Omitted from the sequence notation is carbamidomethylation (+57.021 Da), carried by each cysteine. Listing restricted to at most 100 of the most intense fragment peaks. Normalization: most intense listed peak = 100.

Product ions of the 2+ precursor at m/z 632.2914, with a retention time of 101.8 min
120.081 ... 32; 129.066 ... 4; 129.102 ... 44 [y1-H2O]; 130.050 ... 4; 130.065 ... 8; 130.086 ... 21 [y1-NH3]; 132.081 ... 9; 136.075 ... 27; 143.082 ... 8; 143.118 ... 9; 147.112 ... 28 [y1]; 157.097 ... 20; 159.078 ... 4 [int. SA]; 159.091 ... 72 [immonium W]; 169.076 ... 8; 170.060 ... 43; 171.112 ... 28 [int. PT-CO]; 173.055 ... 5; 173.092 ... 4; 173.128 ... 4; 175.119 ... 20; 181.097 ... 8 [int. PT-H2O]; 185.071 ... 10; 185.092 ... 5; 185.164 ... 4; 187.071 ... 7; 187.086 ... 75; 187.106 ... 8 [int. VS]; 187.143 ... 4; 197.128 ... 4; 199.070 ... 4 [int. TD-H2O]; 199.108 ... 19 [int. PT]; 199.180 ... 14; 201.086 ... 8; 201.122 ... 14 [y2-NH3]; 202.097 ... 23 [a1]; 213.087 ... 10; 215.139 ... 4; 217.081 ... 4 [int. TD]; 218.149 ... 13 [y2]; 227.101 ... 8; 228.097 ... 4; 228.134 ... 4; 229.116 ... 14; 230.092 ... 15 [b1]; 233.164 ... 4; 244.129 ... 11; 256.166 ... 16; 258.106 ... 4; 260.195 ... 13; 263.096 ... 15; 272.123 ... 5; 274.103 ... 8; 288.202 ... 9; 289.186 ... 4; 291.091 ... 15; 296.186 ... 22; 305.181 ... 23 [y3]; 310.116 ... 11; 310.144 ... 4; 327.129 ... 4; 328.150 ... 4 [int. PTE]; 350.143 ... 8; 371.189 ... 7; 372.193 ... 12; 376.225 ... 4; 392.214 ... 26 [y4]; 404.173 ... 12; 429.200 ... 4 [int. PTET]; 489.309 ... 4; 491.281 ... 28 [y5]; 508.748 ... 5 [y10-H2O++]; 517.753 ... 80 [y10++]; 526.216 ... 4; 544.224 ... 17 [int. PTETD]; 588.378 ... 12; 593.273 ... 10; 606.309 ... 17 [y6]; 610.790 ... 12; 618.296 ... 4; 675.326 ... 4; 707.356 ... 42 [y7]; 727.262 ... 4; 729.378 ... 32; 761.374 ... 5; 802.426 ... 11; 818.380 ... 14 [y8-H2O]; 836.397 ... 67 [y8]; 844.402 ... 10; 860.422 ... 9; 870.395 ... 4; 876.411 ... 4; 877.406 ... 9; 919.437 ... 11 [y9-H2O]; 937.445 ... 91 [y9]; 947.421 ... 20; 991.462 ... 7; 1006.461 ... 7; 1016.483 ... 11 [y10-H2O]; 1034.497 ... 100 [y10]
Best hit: [+43.0058]-WPTETDVSSAK
P(correct): 99%
Error: -7.6 ppm
Explained intensity: 53%
Cleavages seen: 10 of 10
From protein: Microtubule-associated protein 4 (MAP4, P27816)
Residues: 322-332
Organism: Homo sapiens
Measured neutral mass: 1262.568 Da
Residues whose order the peaks leave open: none

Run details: The specimen is from Homo sapiens. Conditions of this sample: run type: fraction series; strain: HEK293; material: cells; dose: 250 µg peptide; fraction: 01. Proteins were digested with trypsin. Fragment ions were generated by HCD.